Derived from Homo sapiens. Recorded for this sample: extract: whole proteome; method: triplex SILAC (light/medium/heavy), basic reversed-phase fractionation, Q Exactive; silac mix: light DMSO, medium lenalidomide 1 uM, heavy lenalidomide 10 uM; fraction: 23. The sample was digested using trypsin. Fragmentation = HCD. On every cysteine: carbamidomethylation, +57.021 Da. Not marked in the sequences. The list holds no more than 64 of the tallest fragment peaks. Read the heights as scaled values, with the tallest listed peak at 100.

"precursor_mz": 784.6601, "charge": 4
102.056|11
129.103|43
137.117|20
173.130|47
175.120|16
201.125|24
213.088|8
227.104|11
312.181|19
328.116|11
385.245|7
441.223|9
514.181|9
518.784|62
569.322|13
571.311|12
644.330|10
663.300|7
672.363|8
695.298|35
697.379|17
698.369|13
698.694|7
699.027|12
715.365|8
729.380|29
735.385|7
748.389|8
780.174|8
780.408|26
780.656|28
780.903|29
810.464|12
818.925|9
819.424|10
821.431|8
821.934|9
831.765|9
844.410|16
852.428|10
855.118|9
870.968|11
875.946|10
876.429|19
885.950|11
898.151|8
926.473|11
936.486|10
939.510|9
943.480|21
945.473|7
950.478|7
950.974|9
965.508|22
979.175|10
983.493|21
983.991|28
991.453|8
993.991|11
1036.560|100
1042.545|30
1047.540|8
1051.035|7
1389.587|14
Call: SLEDKAAEVVKNTNAAEESLPEIQKEHR (near certain)
PTMs: none
Elemental formula: C132H219N39O49
Protein match: Structural maintenance of chromosomes protein 4 (SMC4, Q9NTJ3)
Location: 964-991
Protein's organism: Homo sapiens
Annotated peaks: 1036.560 [y8]; 518.784 [y8²⁺]; 173.130 [a2]; 1042.545 [b10]; 780.903 [precursor-NH3⁴⁺+2i]; 983.991 [y17²⁺+i]; 780.656 [precursor-NH3⁴⁺+i]; 780.408 [precursor-NH3⁴⁺]; 201.125 [b2]; 983.493 [y17²⁺]; 943.480 [b9]; 312.181 [y2]; 697.379 [y5]; 175.120 [y1]; 844.410 [b8]; 569.322 [y4]; 699.027 [y18³⁺+i]; 810.464 [y6]; 926.473 [y16²⁺]; 885.950 [b17²⁺]; 227.104 [internal-PE]; 102.056 [imm E]; 993.991 [b19²⁺]; 875.946 [y15²⁺]; 979.175 [y26³⁺]; 819.424 [y14²⁺+i]; 644.330 [b6]; 441.223 [y3]; 950.974 [b18²⁺+i]; 821.934 [b16²⁺+i]; 818.925 [y14²⁺]; 939.510 [y7]; 855.118 [y23³⁺]; 1047.540 [y18²⁺]; 821.431 [b16²⁺]; 715.365 [b7]; 698.694 [y18³⁺]; 950.478 [b18²⁺]